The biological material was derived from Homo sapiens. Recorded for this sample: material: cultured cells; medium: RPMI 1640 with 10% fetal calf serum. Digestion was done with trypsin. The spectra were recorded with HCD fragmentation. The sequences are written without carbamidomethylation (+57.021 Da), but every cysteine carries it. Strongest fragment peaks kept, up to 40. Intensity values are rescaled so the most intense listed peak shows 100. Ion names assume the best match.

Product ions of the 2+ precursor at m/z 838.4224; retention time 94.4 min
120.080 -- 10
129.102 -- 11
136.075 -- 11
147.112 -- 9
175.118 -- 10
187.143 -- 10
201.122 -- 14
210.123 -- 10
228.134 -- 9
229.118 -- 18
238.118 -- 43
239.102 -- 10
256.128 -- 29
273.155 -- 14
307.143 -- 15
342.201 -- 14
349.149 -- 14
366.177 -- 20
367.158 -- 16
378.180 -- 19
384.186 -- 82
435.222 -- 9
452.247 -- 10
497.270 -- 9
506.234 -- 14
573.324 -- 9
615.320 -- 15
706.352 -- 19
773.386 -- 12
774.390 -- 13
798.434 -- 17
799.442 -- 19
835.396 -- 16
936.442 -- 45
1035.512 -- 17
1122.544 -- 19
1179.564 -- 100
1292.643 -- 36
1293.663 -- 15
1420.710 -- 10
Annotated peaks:
y1+	147.112
y2+	307.143
y3+	378.180
y4+	506.234
y6+	706.352
y7+	835.396
y8+	936.442
y9+	1035.512
y10+	1122.544
y11+	1179.564
y12+	1292.643
y13+	1420.710
b2+	256.128
b3+	384.186
b4+	497.270
y1-H2O+	129.102
b2-H2O+	238.118
b2-NH3+	239.102
b3-H2O+	366.177
b3-NH3+	367.158
a2+	228.134
internal-VT	201.122
ID: [Acetyl]-VNQIGSVTESLQACK, 70%; [Acetyl]-VNQIGSVTESIQACK, 30%
Precursor neutral mass: 1674.830 Da